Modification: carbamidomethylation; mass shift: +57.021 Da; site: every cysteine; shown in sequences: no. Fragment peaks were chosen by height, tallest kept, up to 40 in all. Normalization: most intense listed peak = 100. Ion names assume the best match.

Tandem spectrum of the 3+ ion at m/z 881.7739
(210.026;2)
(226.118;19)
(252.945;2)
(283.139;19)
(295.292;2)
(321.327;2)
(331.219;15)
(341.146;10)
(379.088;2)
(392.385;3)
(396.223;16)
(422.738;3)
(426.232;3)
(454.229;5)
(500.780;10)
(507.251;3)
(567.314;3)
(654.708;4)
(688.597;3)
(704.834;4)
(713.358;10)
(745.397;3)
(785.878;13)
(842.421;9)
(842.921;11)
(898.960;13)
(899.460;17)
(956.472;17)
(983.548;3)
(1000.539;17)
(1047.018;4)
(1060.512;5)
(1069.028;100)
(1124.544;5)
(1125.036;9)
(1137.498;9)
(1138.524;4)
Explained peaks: 331.219 y2 +RR, 745.397 y6, 422.738 y7²⁺ +V, 1000.539 y9 +GV, 500.780 y9²⁺, 785.878 y13²⁺, 842.421 y14²⁺ +I, 898.960 y15²⁺ +I, 956.472 y16²⁺ +D, 1069.028 y18²⁺ +PQ, 507.251 b5, 1060.512 y18-NH3²⁺, 1124.544 y19-NH3²⁺, 226.118 int PQ, 283.139 int GPQ, 341.146 int PQD, 396.223 int LGPQ, 454.229 int PQDI, 567.314 int PQDII, 842.921 y14²⁺+i, 899.460 y15²⁺+i
Best match: (pyro)-QLGPQPQDIIYYEDGVVPTTDRR
Estimated confidence: 0.90
Modified residues: cyclisation to pyroglutamate on the N-terminus
Calculated monoisotopic mass: 2642.2976 Da
Precursor mass error: +0.8 ppm
Share of listed intensity explained: 83%
Cleavages seen: 9 of 22
Species: Homo sapiens
Observed mass: 2642.300 Da
Residues whose order the peaks leave open: Q1-Q5, P6-Q7, Y11-D14, G15-V16, P18-D21

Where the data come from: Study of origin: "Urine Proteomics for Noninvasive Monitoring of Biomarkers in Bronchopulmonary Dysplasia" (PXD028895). Sample source (organism): Homo sapiens. The sample: material: urine; time: within 72 hours of birth; extract: MStern Blotting tryptic digest. The digestion used trypsin. Instrument: Q Exactive, HCD.